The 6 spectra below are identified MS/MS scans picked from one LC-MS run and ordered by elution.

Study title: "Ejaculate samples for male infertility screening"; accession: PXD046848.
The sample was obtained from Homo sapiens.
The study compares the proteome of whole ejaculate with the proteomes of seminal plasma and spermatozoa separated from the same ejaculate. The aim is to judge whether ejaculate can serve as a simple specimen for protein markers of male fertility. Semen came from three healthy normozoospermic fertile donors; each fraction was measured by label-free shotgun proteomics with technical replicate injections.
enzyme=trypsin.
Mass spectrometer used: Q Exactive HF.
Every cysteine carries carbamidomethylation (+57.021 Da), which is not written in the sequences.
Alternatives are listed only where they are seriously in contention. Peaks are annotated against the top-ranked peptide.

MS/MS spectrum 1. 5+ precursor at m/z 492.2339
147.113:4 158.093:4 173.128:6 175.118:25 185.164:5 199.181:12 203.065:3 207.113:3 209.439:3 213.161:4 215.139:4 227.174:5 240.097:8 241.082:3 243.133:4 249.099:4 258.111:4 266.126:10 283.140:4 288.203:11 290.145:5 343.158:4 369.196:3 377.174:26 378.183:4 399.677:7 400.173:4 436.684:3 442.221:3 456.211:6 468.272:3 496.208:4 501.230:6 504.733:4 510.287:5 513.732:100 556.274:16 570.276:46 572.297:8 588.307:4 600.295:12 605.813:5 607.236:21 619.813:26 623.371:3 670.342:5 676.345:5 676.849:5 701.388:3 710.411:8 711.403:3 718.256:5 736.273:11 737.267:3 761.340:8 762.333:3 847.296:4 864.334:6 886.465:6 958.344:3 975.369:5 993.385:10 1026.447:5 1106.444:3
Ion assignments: 175.118 (y1+), 290.145 (y2+), 377.174 (y3+), 607.236 (y5+), 736.273 (y6+), 864.334 (y7+), 993.385 (y8+), 1106.444 (y9+), 266.126 (b2+), 399.677 (b8++), 456.211 (b9++), 1026.447 (b10+), 513.732 (b10++), 570.276 (b11++), 619.813 (b12++), 676.345 (b13++), 158.093 (y1-NH3+), 718.256 (y6-H2O+), 847.296 (y7-NH3+), 975.369 (y8-H2O+), 249.099 (b2-NH3+), 504.733 (b10-H2O++), 185.164 (IV-CO internal), 199.181 (II-CO internal), 203.065 (DS internal), 213.161 (IV internal), 215.139 (IE-CO internal), 227.174 (II internal), 243.133 (IE internal), 343.158 (GGLD internal), 676.849 (b13++ isotope)
Ranked matches:
- HQHGSHGGLDIVIIEQEDDSDR 0.99
Calculated mass: 2456.1316 Da
Protein: Semenogelin-1 (SEMG1, P04279)
Measured neutral mass: 2456.133 Da

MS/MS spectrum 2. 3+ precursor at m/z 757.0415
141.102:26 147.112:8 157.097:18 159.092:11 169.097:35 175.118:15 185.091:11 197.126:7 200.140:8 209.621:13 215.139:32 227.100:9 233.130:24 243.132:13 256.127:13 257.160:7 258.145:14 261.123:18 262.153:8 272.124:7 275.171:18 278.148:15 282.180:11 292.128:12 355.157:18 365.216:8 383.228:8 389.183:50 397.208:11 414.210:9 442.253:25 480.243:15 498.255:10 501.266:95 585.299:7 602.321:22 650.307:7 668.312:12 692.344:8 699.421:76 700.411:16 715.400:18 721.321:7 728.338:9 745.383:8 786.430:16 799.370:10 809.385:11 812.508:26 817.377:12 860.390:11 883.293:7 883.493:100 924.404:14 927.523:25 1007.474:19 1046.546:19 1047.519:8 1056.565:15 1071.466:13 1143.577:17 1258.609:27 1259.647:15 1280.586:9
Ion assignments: 147.112 (y1+), 275.171 (y2+), 501.266 (y4+), 602.321 (y5+), 715.400 (y6+), 786.430 (y7+), 883.493 (y8+), 442.253 (y8++), 1046.546 (y9+), 243.132 (b2+), 257.160 (y2-H2O+), 258.145 (y2-NH3+), 397.208 (b4-H2O+), 498.255 (b5-H2O+), 585.299 (b6-H2O+), 817.377 (b8-H2O+), 215.139 (a2+), 282.180 (PAL internal), 383.228 (PALT internal), 389.183 (PYQ internal)
Ranked matches:
- ELATTSTMPYQYPALTPEQK 0.90
Calculated mass: 2268.0984 Da
Protein: Isoform 2 of Fructose-bisphosphate aldolase A (ALDOA, P04075-2)
Measured neutral mass: 2268.103 Da

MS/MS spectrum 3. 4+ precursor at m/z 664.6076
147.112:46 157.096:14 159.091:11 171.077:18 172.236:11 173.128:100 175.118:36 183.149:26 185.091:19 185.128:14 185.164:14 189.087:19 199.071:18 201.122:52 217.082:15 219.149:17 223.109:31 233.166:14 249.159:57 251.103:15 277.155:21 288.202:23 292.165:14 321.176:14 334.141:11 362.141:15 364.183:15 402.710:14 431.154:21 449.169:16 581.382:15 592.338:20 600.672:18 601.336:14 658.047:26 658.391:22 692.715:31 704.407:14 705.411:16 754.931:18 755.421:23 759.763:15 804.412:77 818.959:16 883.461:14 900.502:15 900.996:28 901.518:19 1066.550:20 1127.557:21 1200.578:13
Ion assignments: 147.112 (y1+), 321.176 (y3+), 592.338 (y6+), 804.412 (y8+), 402.710 (y8++), 754.931 (y14++), 818.959 (y15++), 900.502 (y16++), 600.672 (y16+++), 692.715 (y18+++), 217.082 (b2+), 199.071 (b2-H2O+), 362.141 (b3-H2O+), 449.169 (b4-H2O+), 189.087 (a2+), 364.183 (YSI internal)
Ranked matches:
- ESYSIYIYKVLKQVHPDTGISSK 0.90
Calculated mass: 2654.3956 Da
Protein: Histone H2B type 1-A (H2BC1, Q96A08)
Measured neutral mass: 2654.401 Da

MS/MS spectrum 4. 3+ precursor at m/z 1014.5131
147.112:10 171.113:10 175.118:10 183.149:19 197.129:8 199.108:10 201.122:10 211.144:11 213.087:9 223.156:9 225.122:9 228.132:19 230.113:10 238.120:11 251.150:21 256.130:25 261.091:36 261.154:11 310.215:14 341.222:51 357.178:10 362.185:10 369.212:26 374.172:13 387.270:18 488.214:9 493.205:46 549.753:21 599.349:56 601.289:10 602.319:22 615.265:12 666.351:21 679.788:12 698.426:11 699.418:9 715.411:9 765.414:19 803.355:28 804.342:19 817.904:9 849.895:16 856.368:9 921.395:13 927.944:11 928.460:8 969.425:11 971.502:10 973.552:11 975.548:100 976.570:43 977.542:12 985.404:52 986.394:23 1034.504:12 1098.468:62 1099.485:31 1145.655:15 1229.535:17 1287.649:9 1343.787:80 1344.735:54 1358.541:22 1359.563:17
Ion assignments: 147.112 (y1+), 261.154 (y2+), 666.351 (y5+), 765.414 (y6+), 975.548 (y8+), 1145.655 (y10+), 251.150 (b2+), 985.404 (b9+), 493.205 (b9++), 549.753 (b10++), 1229.535 (b11+), 615.265 (b11++), 679.788 (b12++), 849.895 (b15++), 362.185 (b3-H2O+), 223.156 (a2+), 238.120 (PTG-H2O internal), 256.130 (PTG internal), 357.178 (ELN internal), 369.212 (LPTG internal), 374.172 (IME internal), 488.214 (MELN internal), 602.319 (PIVYE internal)
Ranked matches:
- HLEGM(ox)SDQAIMELNLPTGIPIVYELNK 0.90
Calculated mass: 3040.5249 Da
Protein: Phosphoglycerate mutase 2 (PGAM2, P15259)
Measured neutral mass: 3040.517 Da

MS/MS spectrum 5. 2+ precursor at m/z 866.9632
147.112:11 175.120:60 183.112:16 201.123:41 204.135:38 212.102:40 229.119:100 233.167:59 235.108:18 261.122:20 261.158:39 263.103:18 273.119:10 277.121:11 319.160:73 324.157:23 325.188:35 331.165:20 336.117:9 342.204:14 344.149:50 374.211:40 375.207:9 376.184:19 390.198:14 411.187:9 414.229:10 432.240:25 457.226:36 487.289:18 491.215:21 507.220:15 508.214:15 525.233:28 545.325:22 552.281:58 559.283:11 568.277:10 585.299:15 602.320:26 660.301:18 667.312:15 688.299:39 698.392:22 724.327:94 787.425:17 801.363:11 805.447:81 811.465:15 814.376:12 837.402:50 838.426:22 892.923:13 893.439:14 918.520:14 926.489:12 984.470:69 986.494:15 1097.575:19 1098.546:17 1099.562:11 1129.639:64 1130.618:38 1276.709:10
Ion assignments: 147.112 (y1+), 204.135 (y2+), 319.160 (y3+), 432.240 (y4+), 545.325 (y5+), 805.447 (y7+), 918.520 (y8+), 1129.639 (y10+), 1276.709 (y11+), 229.119 (b2+), 342.204 (b3+), 457.226 (b4+), 414.229 (y4-H2O+), 787.425 (y7-H2O+), 201.123 (a2+), 325.188 (PNL internal), 376.184 (LDF internal), 487.289 (LPYL internal), 491.215 (DLDF internal), 585.299 (PNLPY internal), 602.320 (PYLLD internal), 698.392 (PNLPYL internal)
Ranked matches:
- LDLDFPNLPYLLDGK 0.99
Calculated mass: 1731.9083 Da
Protein: Glutathione S-transferase Mu 3 (GSTM3, P21266)
Measured neutral mass: 1731.912 Da
Looks chimeric with: LFEYGGFPPESNYLFLGDYVDR/3 at m/z 866.74, with 175.120 (y1+), 261.158 (b2+), 552.281 (y4+), 667.312 (b6+), 724.327 (y6+), 814.376 (b7+)

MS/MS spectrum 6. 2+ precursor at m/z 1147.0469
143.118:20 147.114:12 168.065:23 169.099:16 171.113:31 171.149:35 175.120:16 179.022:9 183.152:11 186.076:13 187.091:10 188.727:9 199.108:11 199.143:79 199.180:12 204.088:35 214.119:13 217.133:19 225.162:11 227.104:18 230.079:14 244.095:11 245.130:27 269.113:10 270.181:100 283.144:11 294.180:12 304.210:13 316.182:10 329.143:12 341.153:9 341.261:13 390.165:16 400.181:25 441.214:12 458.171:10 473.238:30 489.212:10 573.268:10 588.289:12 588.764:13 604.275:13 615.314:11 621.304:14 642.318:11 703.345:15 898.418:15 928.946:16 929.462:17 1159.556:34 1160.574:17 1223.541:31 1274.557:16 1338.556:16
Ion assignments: 147.114 (y1+), 294.180 (y2+), 441.214 (y3+), 604.275 (y4+), 703.345 (y5+), 1223.541 (y9+), 1338.556 (y10+), 199.143 (b2+), 270.181 (b3+), 171.149 (a2+), 329.143 (VND internal), 390.165 (PEY internal), 400.181 (AVND internal), 458.171 (YM(ox)F internal), 473.238 (DPFI internal)
Ranked matches:
- VVAVNDPFIDPEYMVYM(ox)FK 0.99
Calculated mass: 2292.0847 Da
Protein: Glyceraldehyde-3-phosphate dehydrogenase, testis-specific (GAPDHS, O14556)
Measured neutral mass: 2292.079 Da